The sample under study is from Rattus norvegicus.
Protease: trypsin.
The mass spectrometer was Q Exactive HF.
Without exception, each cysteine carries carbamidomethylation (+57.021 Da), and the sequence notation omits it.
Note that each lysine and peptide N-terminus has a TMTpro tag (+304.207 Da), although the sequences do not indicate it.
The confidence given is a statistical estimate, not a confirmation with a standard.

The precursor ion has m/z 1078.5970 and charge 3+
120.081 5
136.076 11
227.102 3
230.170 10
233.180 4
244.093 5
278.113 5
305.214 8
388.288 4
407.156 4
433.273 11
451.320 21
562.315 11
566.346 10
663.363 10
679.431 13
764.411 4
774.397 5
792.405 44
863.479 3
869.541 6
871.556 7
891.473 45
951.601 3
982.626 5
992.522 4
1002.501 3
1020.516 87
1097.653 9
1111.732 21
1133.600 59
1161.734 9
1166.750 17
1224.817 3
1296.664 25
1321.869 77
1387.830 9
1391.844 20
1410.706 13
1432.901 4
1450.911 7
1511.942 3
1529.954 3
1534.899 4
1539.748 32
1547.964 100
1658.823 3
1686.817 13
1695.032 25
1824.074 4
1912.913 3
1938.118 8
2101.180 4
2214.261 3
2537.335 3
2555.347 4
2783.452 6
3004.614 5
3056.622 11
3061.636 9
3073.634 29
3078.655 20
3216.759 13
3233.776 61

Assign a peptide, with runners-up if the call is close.
QETEVELYNEFPEPIKLDK, probability 0.99

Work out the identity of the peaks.
imm(F) (120.081) | imm(Y) (136.076) | internal PE (227.102) | internal NE (244.093) | internal YN (278.113) | cleaved tag (305.214) | internal YNE (407.156) | b1 (433.273) | y1 (451.320) | b2 (562.315) | y2 (566.346) | b3 (663.363) | y3 (679.431) | a4 (764.411) | b4-H2O (774.397) | b4 (792.405) | a5 (863.479) | internal PEPIK (869.541) | internal PIKLD (871.556) | b5 (891.473) | internal PEPIKL (982.626) | a6 (992.522) | b6-H2O (1002.501) | b6 (1020.516) | y4 (1111.732) | b7 (1133.600) | y5 (1224.817) | b8 (1296.664) | y6 (1321.869) | b9 (1410.706) | y7-H2O (1432.901) | y7 (1450.911) | y8-H2O (1529.954) | b10 (1539.748) | y8 (1547.964) | a11 (1658.823) | b11 (1686.817) | y9 (1695.032) | y10 (1824.074) | b13 (1912.913) | y11 (1938.118) | y12 (2101.180) | y13 (2214.261) | b16-H2O (2537.335) | b16 (2555.347) | b18 (2783.452) | p (3233.776)

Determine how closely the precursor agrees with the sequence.
Calc. m/z 1078.5969, error +0.1 ppm.

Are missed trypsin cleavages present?
The chain stayed uncut after K16, which makes 1.

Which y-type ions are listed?
y1, y2, y3, y4, y5, y6, y7, y8, y9, y10, y11, y12 and y13.